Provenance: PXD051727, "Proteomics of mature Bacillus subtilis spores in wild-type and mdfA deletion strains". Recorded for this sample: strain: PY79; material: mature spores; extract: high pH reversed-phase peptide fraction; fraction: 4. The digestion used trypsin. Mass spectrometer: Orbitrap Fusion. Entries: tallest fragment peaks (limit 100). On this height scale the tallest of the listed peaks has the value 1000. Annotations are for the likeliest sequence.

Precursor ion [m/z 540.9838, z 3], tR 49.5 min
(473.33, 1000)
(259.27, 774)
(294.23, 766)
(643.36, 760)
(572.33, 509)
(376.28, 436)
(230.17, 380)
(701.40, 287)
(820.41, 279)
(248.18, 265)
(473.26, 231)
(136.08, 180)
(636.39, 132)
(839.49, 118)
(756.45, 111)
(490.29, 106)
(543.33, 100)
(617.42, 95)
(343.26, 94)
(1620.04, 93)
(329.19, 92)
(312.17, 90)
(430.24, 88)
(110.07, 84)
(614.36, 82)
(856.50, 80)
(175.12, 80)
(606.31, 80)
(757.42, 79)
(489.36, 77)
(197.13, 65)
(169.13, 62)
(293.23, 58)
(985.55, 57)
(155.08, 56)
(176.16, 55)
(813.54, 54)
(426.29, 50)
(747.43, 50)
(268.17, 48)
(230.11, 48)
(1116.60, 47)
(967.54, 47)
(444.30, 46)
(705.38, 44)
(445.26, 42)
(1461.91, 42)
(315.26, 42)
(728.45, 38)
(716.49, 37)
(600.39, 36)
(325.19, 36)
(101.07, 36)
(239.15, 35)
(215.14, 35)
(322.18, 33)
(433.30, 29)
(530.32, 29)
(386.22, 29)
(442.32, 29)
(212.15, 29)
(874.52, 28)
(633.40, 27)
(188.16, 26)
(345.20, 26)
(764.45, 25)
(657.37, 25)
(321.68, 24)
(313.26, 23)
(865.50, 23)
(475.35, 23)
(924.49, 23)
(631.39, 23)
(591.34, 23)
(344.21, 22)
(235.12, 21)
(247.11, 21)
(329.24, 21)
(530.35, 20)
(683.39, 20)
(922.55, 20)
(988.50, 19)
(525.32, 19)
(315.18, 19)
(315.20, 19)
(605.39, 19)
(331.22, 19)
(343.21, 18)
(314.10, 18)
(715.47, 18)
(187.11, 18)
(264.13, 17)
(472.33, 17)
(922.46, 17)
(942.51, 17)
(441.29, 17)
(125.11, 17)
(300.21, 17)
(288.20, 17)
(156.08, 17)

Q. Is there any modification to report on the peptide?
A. Yes. The peptide carries the following: a TMT 6/10/11-plex tag on the N-terminus and a TMT 6/10/11-plex tag on K11.

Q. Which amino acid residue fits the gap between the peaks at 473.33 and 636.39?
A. With a residue mass of 163.06, tyrosine (Y) matches the gap of 163.06.

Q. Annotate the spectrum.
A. y2+ at 473.33; b5+ at 643.36; b4+ at 572.33; y1+ at 376.28; tag ion at 230.17; b3+ at 473.26; Y immonium at 136.08; y3+ at 636.39; b7-H2O+ at 839.49; b6+ at 756.45; b8+ at 985.55; y4-NH3+ at 747.43; b8-H2O+ at 967.54; a3+ at 445.26; a6+ at 728.45; Q immonium at 101.07; b1+ at 345.20; y4+ at 764.45; y5+ at 865.50; y7++ at 525.32

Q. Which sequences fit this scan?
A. [+229.1629]-DGAVALTQYPK[+229.1629] - firm, 99%

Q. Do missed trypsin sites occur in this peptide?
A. Zero missed sites.